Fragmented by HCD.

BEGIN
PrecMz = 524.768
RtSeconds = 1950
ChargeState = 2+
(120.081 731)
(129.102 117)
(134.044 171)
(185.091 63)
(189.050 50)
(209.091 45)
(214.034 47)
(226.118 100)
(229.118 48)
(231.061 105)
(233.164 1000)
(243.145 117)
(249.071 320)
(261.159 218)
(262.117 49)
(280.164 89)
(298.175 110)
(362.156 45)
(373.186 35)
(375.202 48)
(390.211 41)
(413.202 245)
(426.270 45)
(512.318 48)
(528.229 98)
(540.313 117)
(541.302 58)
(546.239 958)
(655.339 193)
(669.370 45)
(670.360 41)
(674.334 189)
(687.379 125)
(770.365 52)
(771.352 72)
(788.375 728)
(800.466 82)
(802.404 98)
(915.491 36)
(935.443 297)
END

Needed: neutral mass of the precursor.
It is 1047.521 Da, since (m/z − 1.00728) × 2 gives that value.

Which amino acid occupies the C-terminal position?
It is aspartate (D).

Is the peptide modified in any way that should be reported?
Nope.

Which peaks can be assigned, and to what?
233.164  a2
546.239  y5
120.081  imm. F
788.375  y7
249.071  y2
935.443  y8
413.202  int. PSID
261.159  b2
674.334  y6
134.044  y1
687.379  b6
243.145  int. NK
298.175  int. PSI
231.061  y2-H2O
528.229  y5-H2O
280.164  int. PSI-H2O
800.466  b7
771.352  y7-NH3
185.091  int. PS
770.365  y7-H2O
262.117  int. FN
229.118  int. ID
375.202  b3
426.270  int. KPSI
362.156  y3
669.370  b6-H2O
670.360  b6-NH3
390.211  int. FNK
915.491  b8

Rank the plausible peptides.
LFNKPSIDD - 99%

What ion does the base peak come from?
The signal at m/z 233.164 corresponds to a2, namely the first 2 residues (LF), charge 1+, minus CO.

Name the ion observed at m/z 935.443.
At m/z 935.443 the ion is y8, which denotes the last 8 residues (FNKPSIDD), charge 1+.